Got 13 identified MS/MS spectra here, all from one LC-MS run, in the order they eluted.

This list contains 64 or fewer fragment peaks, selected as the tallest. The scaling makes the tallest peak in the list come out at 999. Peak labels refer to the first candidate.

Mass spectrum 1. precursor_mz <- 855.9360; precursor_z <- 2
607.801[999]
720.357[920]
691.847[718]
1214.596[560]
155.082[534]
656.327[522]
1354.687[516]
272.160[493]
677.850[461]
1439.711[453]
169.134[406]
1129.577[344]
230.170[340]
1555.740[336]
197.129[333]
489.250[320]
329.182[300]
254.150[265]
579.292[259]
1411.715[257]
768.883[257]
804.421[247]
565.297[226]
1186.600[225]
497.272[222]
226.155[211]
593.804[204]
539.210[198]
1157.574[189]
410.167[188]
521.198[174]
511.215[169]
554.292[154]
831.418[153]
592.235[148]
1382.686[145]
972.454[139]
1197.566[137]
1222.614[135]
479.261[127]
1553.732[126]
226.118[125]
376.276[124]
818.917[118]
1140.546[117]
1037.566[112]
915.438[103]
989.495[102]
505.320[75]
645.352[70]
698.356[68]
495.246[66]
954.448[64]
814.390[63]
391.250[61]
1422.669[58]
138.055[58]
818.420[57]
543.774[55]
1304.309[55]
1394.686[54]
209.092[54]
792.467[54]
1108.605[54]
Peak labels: 272.160: y3 +PVG, 329.182: y4 +G, 497.272: y6 +PA, 554.292: y7 +G, 1222.614: y14, 489.250: b3 +[TMT6plex]-SGD, 645.352: b4 +R, 831.418: b6 +GE, 495.246: b8 2+ +TG, 543.774: b9 2+ +P, 1157.574: b10 +A, 579.292: b10 2+, 1214.596: b11 +G, 607.801: b11 2+, 656.327: b12 2+ +P, 1382.686: b13 +A, 691.847: b13 2+, 1439.711: b14 +G, 720.357: b14 2+, 768.883: b15 2+ +P, 818.420: b16 2+ +V, 254.150: y3-H2O, 814.390: b6-NH3, 915.438: b7-NH3, 972.454: b8-NH3, 1140.546: b10-NH3, 1197.566: b11-NH3, 1422.669: b14-NH3, 1129.577: a10, 1186.600: a11, 1354.687: a13, 1411.715: a14, 155.082: int. GP, 169.134: int. PV-CO, 197.129: int. PV, 226.118: int. GPA, 230.170: cleaved tag
Candidate peptides:
- [TMT6plex]-SGDRGETGPAGPAGPVG - 0.99
Taxon: Homo sapiens | Measured neutral mass: 1709.857 Da | Order not shown by the fragments: S1-D3, G5-E6, T7-G8

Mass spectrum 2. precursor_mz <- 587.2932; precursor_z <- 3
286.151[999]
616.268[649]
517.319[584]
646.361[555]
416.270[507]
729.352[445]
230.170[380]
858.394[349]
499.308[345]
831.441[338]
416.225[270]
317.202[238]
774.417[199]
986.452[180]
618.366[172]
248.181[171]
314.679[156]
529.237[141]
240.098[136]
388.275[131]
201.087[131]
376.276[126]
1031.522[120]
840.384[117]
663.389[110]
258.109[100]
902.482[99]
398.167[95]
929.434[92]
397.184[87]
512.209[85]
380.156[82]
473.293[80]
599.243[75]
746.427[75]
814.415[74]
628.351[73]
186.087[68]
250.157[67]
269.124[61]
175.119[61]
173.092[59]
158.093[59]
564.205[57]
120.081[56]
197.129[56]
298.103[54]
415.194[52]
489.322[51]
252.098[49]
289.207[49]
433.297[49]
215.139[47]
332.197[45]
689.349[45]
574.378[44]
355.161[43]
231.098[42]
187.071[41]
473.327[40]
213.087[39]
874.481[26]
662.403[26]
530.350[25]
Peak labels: 175.119: y1 +R, 286.151: y2 +E[Dehydrated], 415.194: y3 +E, 529.237: y4 +N, 616.268: y5 +S, 729.352: y6 +L, 858.394: y7 +E, 929.434: y8 +A, 986.452: y9 +G, 317.202: b1 +[TMT6plex]-S, 416.270: b2 +V, 517.319: b3 +T, 646.361: b4 +E, 774.417: b5 +Q, 831.441: b6 +G, 902.482: b7 +A, 1031.522: b8 +E, 158.093: y1-NH3, 269.124: y2-NH3, 397.184: y3-H2O, 398.167: y3-NH3, 512.209: y4-NH3, 599.243: y5-NH3, 840.384: y7-H2O, 499.308: b3-H2O, 628.351: b4-H2O, 814.415: b6-NH3, 289.207: a1, 388.275: a2, 489.322: a3, 618.366: a4, 746.427: a5, 874.481: a7, 173.092: int. AE-CO, 186.087: int. QG, 201.087: int. AE, 213.087: int. TE-H2O, 231.098: int. TE, 240.098: int. EQ-H2O, 258.109: int. EQ, 230.170: cleaved tag
Candidate peptides:
- [TMT6plex]-SVTEQGAELSNEE[Dehydrated]R - 0.90
Taxon: Homo sapiens | Measured neutral mass: 1758.858 Da | Order not shown by the fragments: none

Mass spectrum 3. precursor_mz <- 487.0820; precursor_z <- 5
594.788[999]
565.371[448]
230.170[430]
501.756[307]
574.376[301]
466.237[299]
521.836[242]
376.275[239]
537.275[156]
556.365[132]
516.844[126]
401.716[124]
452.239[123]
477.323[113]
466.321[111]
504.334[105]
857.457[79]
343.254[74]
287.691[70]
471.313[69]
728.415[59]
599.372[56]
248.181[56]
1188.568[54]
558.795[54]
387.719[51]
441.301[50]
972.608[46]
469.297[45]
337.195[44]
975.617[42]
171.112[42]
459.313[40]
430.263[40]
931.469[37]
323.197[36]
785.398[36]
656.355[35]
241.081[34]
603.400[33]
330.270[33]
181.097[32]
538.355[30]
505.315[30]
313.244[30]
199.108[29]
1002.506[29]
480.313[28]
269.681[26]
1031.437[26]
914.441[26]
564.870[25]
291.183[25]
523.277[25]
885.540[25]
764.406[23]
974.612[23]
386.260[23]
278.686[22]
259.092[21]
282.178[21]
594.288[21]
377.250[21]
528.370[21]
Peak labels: 376.275: y1 +K[TMT6plex], 477.323: y2 +T, 574.376: y3 +P, 287.691: y3 2+, 466.321: y4 2+ +K[TMT6plex], 516.844: y5 2+ +T, 565.371: y6 2+ +P, 377.250: y6 3+, 337.195: b4 2+, 401.716: b5 2+ +E, 931.469: b6 +E, 466.237: b6 2+, 1002.506: b7 +A, 501.756: b7 2+, 537.275: b8 2+ +A, 1188.568: b9 +D, 594.788: b9 2+, 459.313: y2-H2O, 556.365: y3-H2O, 278.686: y3-H2O 2+, 656.355: b4-NH3, 785.398: b5-NH3, 914.441: b6-NH3, 171.112: int. PT-CO, 181.097: int. PT-H2O, 199.108: int. PT, 241.081: int. EE-H2O, 259.092: int. EE, 230.170: cleaved tag
Candidate peptides:
- [TMT6plex]-RSAEEEAADLPTK[TMT6plex]PTK[TMT6plex] isolated at M+1 - 0.99
Taxon: Homo sapiens | Measured neutral mass: 2430.374 Da (M+1 peak) | Order not shown by the fragments: R1-E4

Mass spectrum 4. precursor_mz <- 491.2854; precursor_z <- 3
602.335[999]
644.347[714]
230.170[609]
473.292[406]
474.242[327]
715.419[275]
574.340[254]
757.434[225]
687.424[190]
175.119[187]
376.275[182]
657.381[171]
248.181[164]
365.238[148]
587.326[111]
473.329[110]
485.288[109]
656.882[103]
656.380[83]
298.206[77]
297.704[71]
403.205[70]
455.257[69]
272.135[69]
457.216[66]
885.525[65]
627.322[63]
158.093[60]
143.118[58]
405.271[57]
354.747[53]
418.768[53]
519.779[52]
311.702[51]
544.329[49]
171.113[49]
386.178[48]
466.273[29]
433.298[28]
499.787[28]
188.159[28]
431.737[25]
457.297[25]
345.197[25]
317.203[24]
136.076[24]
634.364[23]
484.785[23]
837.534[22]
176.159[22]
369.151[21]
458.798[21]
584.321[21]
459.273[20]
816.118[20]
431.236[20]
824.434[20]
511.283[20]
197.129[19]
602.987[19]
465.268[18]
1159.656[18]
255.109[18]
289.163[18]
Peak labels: 175.119: y1 +R, 289.163: y2 +N, 403.205: y3 +N, 474.242: y4 +A, 587.326: y5 +I, 644.347: y6 +G, 757.434: y7 +L, 473.292: b2 +K[TMT6plex]D, 602.335: b3 +E, 715.419: b4 +I, 885.525: b6 +LG, 158.093: y1-NH3, 272.135: y2-NH3, 386.178: y3-NH3, 457.216: y4-NH3, 627.322: y6-NH3, 584.321: b3-H2O, 574.340: a3, 687.424: a4, 143.118: int. LG-CO, 171.113: int. LG, 230.170: cleaved tag
Candidate peptides:
- K[TMT6plex]DEILGIANNR - 0.98
Taxon: Homo sapiens | Measured neutral mass: 1470.834 Da | Order not shown by the fragments: K1-D2

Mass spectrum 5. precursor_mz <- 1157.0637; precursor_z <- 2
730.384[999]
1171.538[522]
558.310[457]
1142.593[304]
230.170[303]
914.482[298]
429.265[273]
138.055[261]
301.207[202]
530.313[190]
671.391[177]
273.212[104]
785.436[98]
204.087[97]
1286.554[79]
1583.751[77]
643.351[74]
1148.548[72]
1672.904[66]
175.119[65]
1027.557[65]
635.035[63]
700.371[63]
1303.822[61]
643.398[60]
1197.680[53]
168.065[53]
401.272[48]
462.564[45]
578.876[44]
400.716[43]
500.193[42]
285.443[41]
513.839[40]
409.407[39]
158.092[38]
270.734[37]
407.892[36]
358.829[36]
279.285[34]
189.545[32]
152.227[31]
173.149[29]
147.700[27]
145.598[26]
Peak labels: 175.119: y1 +R, 643.351: y6, 730.384: y7 +S, 1171.538: y10 +YYD, 1286.554: y11 +D, 301.207: b1 +[TMT6plex]-A, 429.265: b2 +Q, 558.310: b3 +E, 671.391: b4 +L, 785.436: b5 +N, 914.482: b6 +E, 1027.557: b7 +L, 1142.593: b8 +D, 1583.751: b11 +YYD, 158.092: y1-NH3, 273.212: a1, 401.272: a2, 530.313: a3, 643.398: a4, 1148.548: p-NH3 2+, 230.170: cleaved tag
Candidate peptides:
- [TMT6plex]-AQELNELDYYDSPSVNAR - 0.99
Taxon: Homo sapiens | Measured neutral mass: 2312.113 Da | Order not shown by the fragments: Y9-D11, P13-A17

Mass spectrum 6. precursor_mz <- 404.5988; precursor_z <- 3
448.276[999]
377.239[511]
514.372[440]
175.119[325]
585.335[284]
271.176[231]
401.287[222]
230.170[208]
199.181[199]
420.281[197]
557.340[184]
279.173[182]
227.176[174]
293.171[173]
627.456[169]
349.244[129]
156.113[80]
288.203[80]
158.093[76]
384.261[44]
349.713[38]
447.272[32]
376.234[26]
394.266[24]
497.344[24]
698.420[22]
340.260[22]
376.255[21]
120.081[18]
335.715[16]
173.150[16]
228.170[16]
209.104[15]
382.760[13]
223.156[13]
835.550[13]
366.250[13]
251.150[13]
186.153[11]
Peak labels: 175.119: y1 +R, 288.203: y2 +L, 401.287: y3 +I, 514.372: y4 +L, 627.456: y5 +L, 382.760: y6 2+ +H, 835.550: y7 +A, 377.239: b1 +[TMT6plex]-F, 448.276: b2 +A, 585.335: b3 +H, 293.171: b3 2+, 698.420: b4 +L, 349.713: b4 2+, 158.093: y1-NH3, 271.176: y2-NH3, 384.261: y3-NH3, 497.344: y4-NH3, 349.244: a1, 420.281: a2, 557.340: a3, 199.181: int. LL-CO, 209.104: int. AH, 223.156: int. HL-CO, 227.176: int. LL, 251.150: int. HL, 340.260: int. LLI, 120.081: immonium F, 230.170: cleaved tag
Candidate peptides:
- [TMT6plex]-FAHLLILR - 0.99
Taxon: Homo sapiens | Measured neutral mass: 1210.775 Da | Order not shown by the fragments: none

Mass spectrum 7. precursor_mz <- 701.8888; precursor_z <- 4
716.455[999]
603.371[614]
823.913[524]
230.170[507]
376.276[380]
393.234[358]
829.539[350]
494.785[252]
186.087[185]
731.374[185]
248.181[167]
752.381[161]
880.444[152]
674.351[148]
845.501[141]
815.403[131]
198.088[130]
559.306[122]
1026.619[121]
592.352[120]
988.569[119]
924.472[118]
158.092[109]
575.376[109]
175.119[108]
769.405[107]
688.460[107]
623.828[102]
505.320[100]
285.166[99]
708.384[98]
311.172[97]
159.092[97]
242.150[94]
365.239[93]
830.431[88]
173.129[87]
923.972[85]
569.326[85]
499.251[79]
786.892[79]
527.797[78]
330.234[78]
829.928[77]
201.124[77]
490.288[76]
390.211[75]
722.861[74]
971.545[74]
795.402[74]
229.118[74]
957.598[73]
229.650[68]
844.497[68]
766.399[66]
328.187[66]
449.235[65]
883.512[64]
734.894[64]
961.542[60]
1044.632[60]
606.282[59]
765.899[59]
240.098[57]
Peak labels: 376.276: y1 +K[TMT6plex], 505.320: y2 +E, 988.569: y6, 494.785: y6 2+, 559.306: y7 2+ +E, 623.828: y8 2+ +E, 674.351: y9 2+ +T, 731.374: y10 2+ +N, 795.402: y11 2+ +Q, 823.913: y12 2+ +G, 923.972: y14 2+ +SI, 393.234: b1 +[TMT6plex]-Y, 490.288: b2 +P, 603.371: b3 +L, 716.455: b4 +L, 829.539: b5 +L, 957.598: b6 +Q, 1044.632: b7 +S, 971.545: y6-NH3, 722.861: y10-NH3 2+, 786.892: y11-NH3 2+, 815.403: y12-NH3 2+, 1026.619: b7-H2O, 365.239: a1, 575.376: a3, 688.460: a4, 158.092: int. GQ-CO, 173.129: int. SI-CO, 186.087: int. GQ, 201.124: int. SI, 242.150: int. LQ, 230.170: cleaved tag, 924.472: y14 2+ isotope
Candidate peptides:
- [TMT6plex]-YPLLLQSIGQNTEEPTEREK[TMT6plex] isolated at M+1 - 0.99
Taxon: Homo sapiens | Measured neutral mass: 2803.526 Da (M+1 peak) | Order not shown by the fragments: P15-R18

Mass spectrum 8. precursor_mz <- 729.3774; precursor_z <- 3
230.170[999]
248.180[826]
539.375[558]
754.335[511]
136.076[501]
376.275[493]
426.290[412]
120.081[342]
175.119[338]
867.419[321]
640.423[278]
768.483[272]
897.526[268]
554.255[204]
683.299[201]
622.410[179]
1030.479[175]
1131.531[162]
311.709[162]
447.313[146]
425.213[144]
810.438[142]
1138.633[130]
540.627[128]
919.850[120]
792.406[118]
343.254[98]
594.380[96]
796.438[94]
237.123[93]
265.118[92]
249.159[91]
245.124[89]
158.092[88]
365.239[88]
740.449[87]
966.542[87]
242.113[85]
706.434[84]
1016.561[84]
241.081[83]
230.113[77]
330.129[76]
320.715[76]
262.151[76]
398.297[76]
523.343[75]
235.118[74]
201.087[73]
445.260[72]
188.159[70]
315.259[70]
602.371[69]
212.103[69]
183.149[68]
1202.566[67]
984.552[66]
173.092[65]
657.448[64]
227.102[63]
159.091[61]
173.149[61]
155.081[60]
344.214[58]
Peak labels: 175.119: y1 +R, 262.151: y2 +S, 425.213: y3 +Y, 554.255: y4 +E, 683.299: y5 +E, 754.335: y6 +A, 867.419: y7 +I, 1030.479: y8 +Y, 1131.531: y9 +T, 1202.566: y10 +A, 426.290: b2 +[TMT6plex]-PV, 539.375: b3 +L, 640.423: b4 +T, 768.483: b5 +Q, 897.526: b6 +E, 984.552: b7 +S, 158.092: y1-NH3, 245.124: y2-NH3, 622.410: b4-H2O, 966.542: b7-H2O, 1138.633: b9-H2O, 398.297: a2, 155.081: int. AT-H2O, 173.092: int. AT, 201.087: int. AE, 212.103: int. TQ-H2O, 230.113: int. TQ, 237.123: int. TY-CO, 265.118: int. TY, 330.129: int. AEE, 136.076: immonium Y, 230.170: cleaved tag
Candidate peptides:
- [TMT6plex]-PVLTQESATYIAEEYSR - 0.99
Taxon: Homo sapiens | Measured neutral mass: 2185.110 Da | Order not shown by the fragments: P1-V2

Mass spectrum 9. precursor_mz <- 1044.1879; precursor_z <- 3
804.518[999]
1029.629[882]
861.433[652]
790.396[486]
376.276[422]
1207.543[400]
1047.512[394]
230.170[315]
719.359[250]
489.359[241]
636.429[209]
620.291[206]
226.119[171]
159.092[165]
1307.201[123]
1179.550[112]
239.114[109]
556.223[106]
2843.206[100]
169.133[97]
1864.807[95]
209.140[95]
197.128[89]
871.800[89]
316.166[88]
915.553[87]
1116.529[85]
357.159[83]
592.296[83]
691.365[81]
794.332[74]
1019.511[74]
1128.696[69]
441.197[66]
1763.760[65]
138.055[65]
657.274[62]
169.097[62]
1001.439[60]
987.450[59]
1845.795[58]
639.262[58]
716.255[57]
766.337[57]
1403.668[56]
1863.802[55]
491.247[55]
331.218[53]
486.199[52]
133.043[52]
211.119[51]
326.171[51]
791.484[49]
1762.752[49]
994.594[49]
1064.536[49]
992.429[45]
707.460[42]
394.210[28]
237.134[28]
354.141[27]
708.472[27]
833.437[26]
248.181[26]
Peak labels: 376.276: y1 +K[TMT6plex], 489.359: y2 +L, 636.429: y3 +F, 707.460: y4 +A, 804.518: y5 +P, 1029.629: y7 +PQ, 1128.696: y8 +V, 331.218: b1 +[TMT6plex]-T, 491.247: b2 +C[Carbamidomethyl], 620.291: b3 +E, 719.359: b4 +V, 790.396: b5 +A, 861.433: b6 +A, 1047.512: b7 +W, 1207.543: b8 +C[Carbamidomethyl], 1403.668: b10 +PV, 1762.752: b13 +EDD, 1863.802: b14 +T, 915.553: y6-NH3, 1845.795: b14-H2O, 592.296: a3, 691.365: a4, 833.437: a6, 1019.511: a7, 1179.550: a8, 169.097: int. PA, 169.133: int. PV-CO, 197.128: int. PV, 209.140: int. HV-CO, 211.119: int. TH-CO, 226.119: int. PQ, 237.134: int. HV, 239.114: int. TH, 316.166: int. PAF, 326.171: int. PVE, 354.141: int. DTH, 357.159: int. C[Carbamidomethyl]PV, 394.210: int. PQPA, 441.197: int. PVED, 486.199: int. C[Carbamidomethyl]PVE, 556.223: int. PVEDD, 657.274: int. PVEDDT, 133.043: immonium C(cam), 159.092: immonium W, 230.170: cleaved tag, 1763.760: b13 isotope, 1864.807: b14 isotope
Candidate peptides:
- [TMT6plex]-TC[Carbamidomethyl]EVAAWC[Carbamidomethyl]PVEDDTHVPQPAFLK[TMT6plex] isolated at M+2 - 0.99
Taxon: Homo sapiens | Measured neutral mass: 3129.542 Da (M+2 peak) | Order not shown by the fragments: P9-V10, E11-D13, P17-Q18

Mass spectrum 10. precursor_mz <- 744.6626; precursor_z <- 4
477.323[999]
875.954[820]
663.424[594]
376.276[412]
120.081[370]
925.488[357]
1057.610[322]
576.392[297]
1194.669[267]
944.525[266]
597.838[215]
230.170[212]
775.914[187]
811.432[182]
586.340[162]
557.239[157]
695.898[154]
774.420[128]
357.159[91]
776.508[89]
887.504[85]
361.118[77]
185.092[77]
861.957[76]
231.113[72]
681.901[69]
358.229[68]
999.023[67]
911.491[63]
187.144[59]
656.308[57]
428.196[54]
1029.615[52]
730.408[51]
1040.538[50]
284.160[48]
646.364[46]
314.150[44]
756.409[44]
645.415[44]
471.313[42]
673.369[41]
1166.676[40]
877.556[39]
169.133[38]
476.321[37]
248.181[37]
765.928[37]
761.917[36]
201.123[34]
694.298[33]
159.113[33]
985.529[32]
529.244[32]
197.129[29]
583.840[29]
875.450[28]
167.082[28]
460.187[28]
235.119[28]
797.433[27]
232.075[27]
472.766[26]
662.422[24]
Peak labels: 376.276: y1 +K[TMT6plex], 477.323: y2 +T, 576.392: y3 +V, 663.424: y4 +S, 776.508: y5 +L, 877.556: y6 +T, 358.229: b1 +[TMT6plex]-Q, 471.313: b2 +L, 586.340: b3 +D, 673.369: b4 +S, 774.420: b5 +T, 887.504: b6 +I, 944.525: b7 +G, 1057.610: b8 +I, 1194.669: b9 +H, 597.838: b9 2+, 646.364: b10 2+ +P, 695.898: b11 2+ +V, 775.914: b12 2+ +C[Carbamidomethyl], 811.432: b13 2+ +A, 875.954: b14 2+ +E, 925.488: b15 2+ +V, 999.023: b16 2+ +F, 645.415: y4-H2O, 756.409: b5-H2O, 1040.538: b17-H2O 2+, 1029.615: a8, 1166.676: a9, 169.133: int. PV-CO, 197.129: int. PV, 201.123: int. LS, 232.075: int. C[Carbamidomethyl]A, 235.119: int. HP, 357.159: int. PVC[Carbamidomethyl], 361.118: int. C[Carbamidomethyl]AE, 428.196: int. PVC[Carbamidomethyl]A, 460.187: int. VC[Carbamidomethyl]AE, 557.239: int. PVC[Carbamidomethyl]AE, 656.308: int. PVC[Carbamidomethyl]AEV, 120.081: immonium F, 230.170: cleaved tag
Candidate peptides:
- [TMT6plex]-QLDSTIGIHPVC[Carbamidomethyl]AEVFTTLSVTK[TMT6plex] isolated at M+1 - 0.99
Taxon: Homo sapiens | Measured neutral mass: 2974.621 Da (M+1 peak) | Order not shown by the fragments: none

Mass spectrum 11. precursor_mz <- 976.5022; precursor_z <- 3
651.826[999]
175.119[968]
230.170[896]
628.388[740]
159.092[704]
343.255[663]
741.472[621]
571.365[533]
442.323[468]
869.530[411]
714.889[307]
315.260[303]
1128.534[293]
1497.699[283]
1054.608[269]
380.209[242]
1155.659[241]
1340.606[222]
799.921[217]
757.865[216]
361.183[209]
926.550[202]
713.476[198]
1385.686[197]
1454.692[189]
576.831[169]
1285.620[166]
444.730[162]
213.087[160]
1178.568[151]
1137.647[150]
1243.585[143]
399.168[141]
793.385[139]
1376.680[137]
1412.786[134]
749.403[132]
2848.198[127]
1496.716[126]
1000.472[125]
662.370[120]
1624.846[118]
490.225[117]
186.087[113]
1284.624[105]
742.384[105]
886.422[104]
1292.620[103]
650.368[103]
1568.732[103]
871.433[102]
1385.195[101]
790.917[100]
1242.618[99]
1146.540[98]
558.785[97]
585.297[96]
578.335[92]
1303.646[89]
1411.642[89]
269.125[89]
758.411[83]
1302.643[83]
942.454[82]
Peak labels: 175.119: y1 +R, 361.183: y3 +AD, 490.225: y4 +E, 380.209: y6 2+ +LR, 444.730: y7 2+ +E, 558.785: y9 2+ +VE, 1302.643: y10 +W, 651.826: y10 2+, 757.865: y12 2+ +PD, 793.385: y13 2+ +A, 886.422: y14 2+ +W, 1178.568: y20 2+, 1292.620: y22 2+ +VE, 343.255: b1 +[TMT6plex]-L, 442.323: b2 +V, 571.365: b3 +E, 628.388: b4 +G, 741.472: b5 +L, 869.530: b6 +Q, 926.550: b7 +G, 1054.608: b8 +Q, 1155.659: b9 +T, 1412.786: b11 +WA, 1624.846: b13 +PD, 742.384: y6-NH3, 871.433: y7-NH3, 1000.472: y8-NH3, 1284.624: y10-H2O, 1285.620: y10-NH3, 1496.716: y12-H2O, 1497.699: y12-NH3, 1568.732: y13-NH3, 1137.647: b9-H2O, 315.260: a1, 713.476: a5, 186.087: int. QG, 213.087: int. PD, 399.168: int. PDW, 159.092: immonium W, 230.170: cleaved tag, 1303.646: y10 isotope
Candidate peptides:
- [TMT6plex]-LVEGLQGQTWAPDWVEELREADR isolated at M+1 - 0.99
Taxon: Homo sapiens | Measured neutral mass: 2926.485 Da (M+1 peak) | Order not shown by the fragments: P12-D13, V15-E16, L18-R19, A21-D22

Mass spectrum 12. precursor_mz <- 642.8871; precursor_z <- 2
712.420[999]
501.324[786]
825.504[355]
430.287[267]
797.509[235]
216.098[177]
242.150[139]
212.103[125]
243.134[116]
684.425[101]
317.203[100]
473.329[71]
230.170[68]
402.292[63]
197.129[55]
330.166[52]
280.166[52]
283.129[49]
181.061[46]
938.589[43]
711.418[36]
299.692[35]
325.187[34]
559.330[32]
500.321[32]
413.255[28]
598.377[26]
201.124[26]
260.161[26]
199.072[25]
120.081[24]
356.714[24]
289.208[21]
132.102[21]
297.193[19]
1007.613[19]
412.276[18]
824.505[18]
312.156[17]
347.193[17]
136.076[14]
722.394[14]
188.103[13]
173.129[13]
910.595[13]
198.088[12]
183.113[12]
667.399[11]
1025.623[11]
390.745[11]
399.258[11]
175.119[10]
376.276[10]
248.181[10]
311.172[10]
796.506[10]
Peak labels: 132.102: y1 +L, 260.161: y2 +Q, 347.193: y3 +S, 317.203: b1 +[TMT6plex]-S, 430.287: b2 +L, 501.324: b3 +A, 598.377: b4 +P, 712.420: b5 +N, 825.504: b6 +I, 938.589: b7 +I, 1025.623: b8 +S, 242.150: y2-H2O, 243.134: y2-NH3, 330.166: y3-NH3, 412.276: b2-H2O, 1007.613: b8-H2O, 289.208: a1, 402.292: a2, 473.329: a3, 684.425: a5, 797.509: a6, 910.595: a7, 173.129: int. IS-CO, 183.113: int. IS-H2O, 188.103: int. SQ-CO, 198.088: int. SQ-H2O, 201.124: int. IS, 212.103: int. PN, 216.098: int. SQ, 325.187: int. PNI, 230.170: cleaved tag
Candidate peptides:
- [TMT6plex]-SLAPNIISQL - 0.99
Taxon: Homo sapiens | Measured neutral mass: 1283.760 Da | Order not shown by the fragments: none

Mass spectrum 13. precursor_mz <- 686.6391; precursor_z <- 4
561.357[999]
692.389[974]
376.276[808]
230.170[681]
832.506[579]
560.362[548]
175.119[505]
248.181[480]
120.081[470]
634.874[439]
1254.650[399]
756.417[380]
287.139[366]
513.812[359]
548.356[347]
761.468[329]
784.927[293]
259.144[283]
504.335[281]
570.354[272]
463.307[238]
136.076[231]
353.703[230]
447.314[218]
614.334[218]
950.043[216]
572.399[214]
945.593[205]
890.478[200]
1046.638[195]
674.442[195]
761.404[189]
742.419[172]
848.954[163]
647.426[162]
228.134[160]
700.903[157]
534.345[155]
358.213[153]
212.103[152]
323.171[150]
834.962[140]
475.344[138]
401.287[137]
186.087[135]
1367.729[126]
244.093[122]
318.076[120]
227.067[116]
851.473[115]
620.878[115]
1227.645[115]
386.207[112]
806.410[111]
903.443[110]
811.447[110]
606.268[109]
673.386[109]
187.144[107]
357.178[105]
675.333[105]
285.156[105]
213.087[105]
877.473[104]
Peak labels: 175.119: y1 +R, 401.287: y3 +IL, 548.356: y4 +F, 647.426: y5 +V, 761.468: y6 +N, 832.506: y7 +A, 945.593: y8 +L, 1046.638: y9 +T, 513.812: b7 2+, 570.354: b8 2+ +L, 634.874: b9 2+ +E, 692.389: b10 2+ +D, 756.417: b11 2+ +Q, 784.927: b12 2+ +G, 848.954: b13 2+ +Q, 890.478: b14-H2O 2+, 186.087: int. QG, 244.093: int. DQ, 285.156: int. ANV, 120.081: immonium F, 230.170: cleaved tag
Candidate peptides:
- [TMT6plex]-GLLRVEELEDQGQTLANVFILR isolated at M+1 - 0.99
Taxon: Homo sapiens | Measured neutral mass: 2742.527 Da (M+1 peak) | Order not shown by the fragments: G1-E7

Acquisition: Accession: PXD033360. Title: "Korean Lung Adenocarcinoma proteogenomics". Taxonomy: Homo sapiens. Recorded for this sample: material: lung tissue; clinical group: never-smoker lung adenocarcinoma without EGFR or ALK alteration; extract: tryptic peptides, high-pH reversed-phase fraction, global proteome; fraction: 10. Protease: trypsin. Fragment spectra were generated by HCD and measured on Q Exactive.